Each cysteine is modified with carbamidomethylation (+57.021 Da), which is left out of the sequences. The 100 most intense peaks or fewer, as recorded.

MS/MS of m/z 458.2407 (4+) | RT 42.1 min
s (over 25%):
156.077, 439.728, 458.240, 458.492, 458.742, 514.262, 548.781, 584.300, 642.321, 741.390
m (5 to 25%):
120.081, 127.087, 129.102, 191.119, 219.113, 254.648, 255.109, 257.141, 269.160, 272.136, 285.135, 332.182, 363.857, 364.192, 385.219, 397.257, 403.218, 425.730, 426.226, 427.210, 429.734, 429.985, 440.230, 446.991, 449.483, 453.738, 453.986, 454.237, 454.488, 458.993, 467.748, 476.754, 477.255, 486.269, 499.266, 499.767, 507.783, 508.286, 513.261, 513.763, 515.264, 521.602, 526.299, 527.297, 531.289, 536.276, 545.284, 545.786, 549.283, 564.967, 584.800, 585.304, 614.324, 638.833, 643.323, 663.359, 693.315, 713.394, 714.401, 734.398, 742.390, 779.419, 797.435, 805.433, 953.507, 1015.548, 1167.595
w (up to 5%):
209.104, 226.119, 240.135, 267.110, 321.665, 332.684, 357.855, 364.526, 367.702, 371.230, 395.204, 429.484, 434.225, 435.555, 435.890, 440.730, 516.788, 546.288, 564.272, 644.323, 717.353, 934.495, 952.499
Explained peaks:
- 156.077: y1 +H
- 269.160: y2 +L
- 397.257: y3 +K
- 526.299: y4 +E
- 663.359: y5 +H
- 332.182: y5^2
- 734.398: y6 +A
- 367.702: y6^2
- 805.433: y7 +A
- 403.218: y7^2
- 952.499: y8 +F
- 476.754: y8^2
- 545.284: y9^2 +H
- 363.857: y9^3
- 429.484: y14^4
- 272.136: b2 +DR
- 385.219: b3 +I
- 514.262: b4 +E
- 642.321: b5 +Q
- 321.665: b5^2
- 741.390: b6 +V
- 439.728: b7^2 +H
- 513.261: b8^2 +F
- 548.781: b9^2 +A
- 1167.595: b10 +A
- 584.300: b10^2
- 435.555: b11^3 +H
- 717.353: b12^2 +E
- 508.286: y4-H2O
- 254.648: y4-H2O^2
- 934.495: y8-H2O
- 467.748: y8-H2O^2
- 536.276: y9-H2O^2
- 255.109: b2-NH3
- 486.269: a4
- 614.324: a5
- 713.394: a6
- 453.738: p-H2O^4
- 453.986: p-NH3^4
- 458.240: p^4
- 191.119: internal FA-CO
- 209.104: internal AH
- 219.113: internal FA
- 257.141: internal HF-CO
- 267.110: internal HE
- 285.135: internal HF
- 371.230: internal EKL
- 395.204: internal HEK
- 427.210: internal HFAA
- 527.297: internal RIEQ
- 120.081: imm(F)
- 332.684: y5^2 M+1
- 364.192: y9^3 M+1
- 364.526: y9^3 M+2
- 435.890: b11^3 M+1
- 440.230: b7^2 M+1
- 440.730: b7^2 M+2
- 454.237: p-NH3^4 M+1
- 454.488: p-NH3^4 M+2
- 458.492: p^4 M+1
- 458.742: p^4 M+2
- 458.993: p^4 M+3
- 477.255: y8^2 M+1
- 513.763: b8^2 M+1
- 515.264: b4 M+1
- 545.786: y9^2 M+1
- 546.288: y9^2 M+2
- 549.283: b9^2 M+1
- 584.800: b10^2 M+1
- 585.304: b10^2 M+2
- 643.323: b5 M+1
- 644.323: b5 M+2
- 714.401: a6 M+1
- 742.390: b6 M+1
Interpretation: DRIEQVHFAAHEKLH
Chance of being right: 0.99
Modified residues: none; Calculated mass: 1828.9333 Da; Matched intensity: 85%; Bonds covered: 14 of 14; Species: Trichoplusia ni; Order taken from the database: none

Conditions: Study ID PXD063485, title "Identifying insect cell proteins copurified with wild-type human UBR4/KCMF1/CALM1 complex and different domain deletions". The biological source of the sample is Trichoplusia ni. Protease for the digest: Asp-N. Spectra were acquired by HCD fragmentation; the instrument was Orbitrap Exploris 480.